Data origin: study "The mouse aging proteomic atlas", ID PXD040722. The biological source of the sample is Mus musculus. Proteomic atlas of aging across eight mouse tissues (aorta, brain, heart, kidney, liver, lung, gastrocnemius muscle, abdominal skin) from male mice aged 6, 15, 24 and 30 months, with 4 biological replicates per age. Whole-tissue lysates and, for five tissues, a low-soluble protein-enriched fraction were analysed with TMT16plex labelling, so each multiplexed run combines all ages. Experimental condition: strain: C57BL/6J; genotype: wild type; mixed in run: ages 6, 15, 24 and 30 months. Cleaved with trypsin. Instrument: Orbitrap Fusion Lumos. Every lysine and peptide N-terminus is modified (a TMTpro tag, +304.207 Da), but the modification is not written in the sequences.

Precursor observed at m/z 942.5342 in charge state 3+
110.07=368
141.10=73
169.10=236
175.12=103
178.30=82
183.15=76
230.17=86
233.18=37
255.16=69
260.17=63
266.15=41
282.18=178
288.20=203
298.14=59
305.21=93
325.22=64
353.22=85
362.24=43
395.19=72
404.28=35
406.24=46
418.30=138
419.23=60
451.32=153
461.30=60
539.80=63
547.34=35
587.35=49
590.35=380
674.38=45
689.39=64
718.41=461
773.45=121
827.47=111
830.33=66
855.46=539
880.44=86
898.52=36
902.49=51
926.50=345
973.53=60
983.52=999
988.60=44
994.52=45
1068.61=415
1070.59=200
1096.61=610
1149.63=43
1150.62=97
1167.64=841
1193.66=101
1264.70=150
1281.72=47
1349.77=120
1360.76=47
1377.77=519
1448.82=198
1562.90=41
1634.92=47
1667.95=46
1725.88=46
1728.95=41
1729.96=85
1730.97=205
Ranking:
* LGDQHAGLPALAPIPPAEVSGLEIR [99%]
Theoretical neutral mass: 2824.5772 Da; Error: +1.3 ppm; Share of listed intensity explained: 82%; Order not fixed by the main ion series: G2-D3, P13-I14, G21-E23
Fragment ions:
175.12: y1
288.20: y2
587.35: y5
674.38: y6
773.45: y7
902.49: y8
973.53: y9
1070.59: y10
1167.64: y11
418.30: b1
590.35: b3
718.41: b4
855.46: b5
926.50: b6
983.52: b7
1096.61: b8
1193.66: b9
1264.70: b10
1377.77: b11
689.39: b11++
1448.82: b12
1149.63: y11-H2O
1150.62: y11-NH3
419.23: b5-H2O++
539.80: b8-H2O++
1360.76: b11-NH3
827.47: a5
1068.61: a8
141.10: internal PA-CO
169.10: internal PA
266.15: internal PPA
282.18: internal LPA
298.14: internal PAE
353.22: internal PALA
395.19: internal PPAE
110.07: Imm-H
305.21: cleaved tag